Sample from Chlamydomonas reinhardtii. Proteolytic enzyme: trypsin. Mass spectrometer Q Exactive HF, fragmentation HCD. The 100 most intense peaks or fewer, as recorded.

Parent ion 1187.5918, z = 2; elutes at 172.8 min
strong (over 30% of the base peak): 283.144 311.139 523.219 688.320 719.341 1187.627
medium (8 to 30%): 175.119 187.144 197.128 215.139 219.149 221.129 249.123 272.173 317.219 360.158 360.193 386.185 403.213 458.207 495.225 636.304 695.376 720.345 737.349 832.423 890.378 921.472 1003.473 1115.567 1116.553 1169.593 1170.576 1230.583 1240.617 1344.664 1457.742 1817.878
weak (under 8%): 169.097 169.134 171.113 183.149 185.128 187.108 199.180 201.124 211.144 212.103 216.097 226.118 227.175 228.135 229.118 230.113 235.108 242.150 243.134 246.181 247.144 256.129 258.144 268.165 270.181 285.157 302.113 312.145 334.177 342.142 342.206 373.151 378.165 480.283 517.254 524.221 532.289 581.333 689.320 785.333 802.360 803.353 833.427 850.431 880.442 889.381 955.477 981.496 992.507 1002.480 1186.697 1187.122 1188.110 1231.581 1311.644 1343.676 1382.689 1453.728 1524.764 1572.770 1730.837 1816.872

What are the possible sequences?
(pyro)-QTFYLTLAAAAASTTNANTYAVK
ID confidence: 90%
Alternative assignments: none in contention

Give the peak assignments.
212.103 internal AAS-18, 230.113 internal AAS, 246.181 y2, 285.157 internal AAAA, 317.219 y3, 334.177 internal YAV, 342.142 b3-18, 360.158 b3, 480.283 y4, 495.225 a4, 523.219 b4, 524.221 b4 M+1, 581.333 y5, 636.304 b5, 695.376 y6, 719.341 b6-18, 720.345 b6-18 M+1, 737.349 b6, 832.423 b7-18, 833.427 b7-18 M+1, 850.431 b7, 880.442 y8, 921.472 b8, 981.496 y9, 992.507 b9, 1169.593 y11, 1240.617 y12, 1311.644 y13, 1382.689 y14, 1453.728 y15, 1524.764 y16

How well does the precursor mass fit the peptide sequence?
Error in ppm: -6.8 (calculated m/z 1187.5999).

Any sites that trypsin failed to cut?
None present.

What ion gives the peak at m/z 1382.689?
The ion at m/z 1382.689 is y14, corresponding to the last 14 residues (AAASTTNANTYAVK), charge 1+.